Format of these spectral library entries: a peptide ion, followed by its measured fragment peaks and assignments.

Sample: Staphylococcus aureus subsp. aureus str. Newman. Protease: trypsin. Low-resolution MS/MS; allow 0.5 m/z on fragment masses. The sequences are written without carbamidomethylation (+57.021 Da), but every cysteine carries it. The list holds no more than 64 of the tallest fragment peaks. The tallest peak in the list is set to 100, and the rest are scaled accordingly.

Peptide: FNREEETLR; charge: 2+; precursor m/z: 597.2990
175.09	8	y1
262.11	4	b2
276.23	4	?
288.30	4	y2
301.27	3	?
329.04	3	?
352.26	4	?
354.19	4	?
372.31	4	y3-NH3
389.22	28	y3
390.30	6	?
418.29	10	b3
436.34	6	?
444.53	6	?
448.50	6	?
459.35	9	?
466.57	12	?
483.44	13	?
506.46	9	?
515.45	12	?
518.30	31	y4
535.49	15	?
571.04	67	?
575.48	35	?
579.18	76	?
580.20	92	?
584.89	67	?
588.13	85	p-H2O++
588.90	100	?
636.38	7	?
637.40	7	?
647.42	17	y5
648.33	8	?
664.82	6	?
675.11	6	?
676.39	25	b5
677.55	6	b5 isotope
723.02	7	?
737.45	6	?
758.39	9	y6-H2O
776.44	28	y6
777.51	16	y6 isotope
787.23	13	?
788.36	6	?
805.42	38	b6
806.37	10	b6 isotope
825.86	5	?
862.56	6	?
873.56	5	?
888.55	7	b7-H2O
889.43	5	?
906.47	18	b7
915.58	14	y7-NH3
916.55	5	y7-NH3 isotope
947.59	6	?
952.58	5	?
975.53	5	?
991.59	15	a8
992.71	5	?
1019.53	27	b8
1020.62	9	b8 isotope
1029.68	5	?
1037.67	5	?
1048.70	4	?
Estimated probability: 99%

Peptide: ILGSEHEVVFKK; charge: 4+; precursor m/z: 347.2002
129.10	2	?
129.98	1	?
146.96	3	y1
183.02	1	?
185.18	1	?
199.12	10	a2
219.09	1	?
227.10	6	b2
272.18	1	?
297.05	2	?
310.79	2	?
319.28	2	b6++
329.14	7	?
330.20	3	?
332.54	4	?
337.46	6	?
338.28	8	?
381.23	10	y10-H2O+++
387.26	100	y10+++
413.70	3	?
418.98	11	y11-H2O+++
422.36	2	?
424.94	57	y11+++
443.07	3	?
443.99	2	?
481.24	4	?
508.35	3	y8++
509.28	2	?
510.37	2	?
522.27	2	?
552.02	5	y9++
571.48	1	?
579.33	1	?
580.40	10	y10++
593.34	4	?
639.26	1	?
Estimated probability: 99%